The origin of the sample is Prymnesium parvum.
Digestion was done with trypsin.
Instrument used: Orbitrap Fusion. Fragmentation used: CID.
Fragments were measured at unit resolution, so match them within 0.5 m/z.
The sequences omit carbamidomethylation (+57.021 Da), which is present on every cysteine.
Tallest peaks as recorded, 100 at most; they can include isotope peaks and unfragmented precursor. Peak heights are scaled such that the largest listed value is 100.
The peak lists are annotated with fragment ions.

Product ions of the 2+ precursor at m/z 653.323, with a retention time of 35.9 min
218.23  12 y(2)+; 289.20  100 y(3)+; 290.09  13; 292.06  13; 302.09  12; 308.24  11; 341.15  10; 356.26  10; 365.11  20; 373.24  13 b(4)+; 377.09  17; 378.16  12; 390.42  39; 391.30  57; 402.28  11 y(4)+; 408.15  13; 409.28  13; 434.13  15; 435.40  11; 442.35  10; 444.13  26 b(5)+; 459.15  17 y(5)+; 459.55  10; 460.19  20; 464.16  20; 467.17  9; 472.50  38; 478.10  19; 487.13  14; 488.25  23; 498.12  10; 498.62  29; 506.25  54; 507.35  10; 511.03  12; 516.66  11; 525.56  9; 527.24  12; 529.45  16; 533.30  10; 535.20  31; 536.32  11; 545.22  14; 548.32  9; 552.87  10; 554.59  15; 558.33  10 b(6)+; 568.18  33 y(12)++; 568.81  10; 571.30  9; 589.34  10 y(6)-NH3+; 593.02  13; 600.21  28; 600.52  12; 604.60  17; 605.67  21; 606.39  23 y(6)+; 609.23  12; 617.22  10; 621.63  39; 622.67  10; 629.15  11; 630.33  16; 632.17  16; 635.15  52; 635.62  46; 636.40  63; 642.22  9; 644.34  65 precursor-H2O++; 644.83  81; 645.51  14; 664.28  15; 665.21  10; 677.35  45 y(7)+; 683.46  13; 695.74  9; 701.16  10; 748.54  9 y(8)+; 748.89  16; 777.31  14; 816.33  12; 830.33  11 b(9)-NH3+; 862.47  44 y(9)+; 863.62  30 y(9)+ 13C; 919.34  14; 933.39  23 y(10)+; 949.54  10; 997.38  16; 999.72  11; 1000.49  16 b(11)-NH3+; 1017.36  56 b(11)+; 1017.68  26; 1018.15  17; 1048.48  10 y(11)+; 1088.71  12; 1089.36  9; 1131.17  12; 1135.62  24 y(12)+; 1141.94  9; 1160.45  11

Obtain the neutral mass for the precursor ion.
M = (m/z − 1.00728) × 2 = 1304.631 Da.

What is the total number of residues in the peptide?
Residue count: 14.

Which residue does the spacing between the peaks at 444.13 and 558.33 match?
The match is asparagine (N): gap 114.20, residue mass 114.04.

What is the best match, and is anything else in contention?
AVSDANAAM(ox)GIAAK, 0.99

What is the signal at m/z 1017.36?
The peak at m/z 1017.36 is assigned to b(11)+, which represents the first 11 residues (AVSDANAAMGI), charge 1+.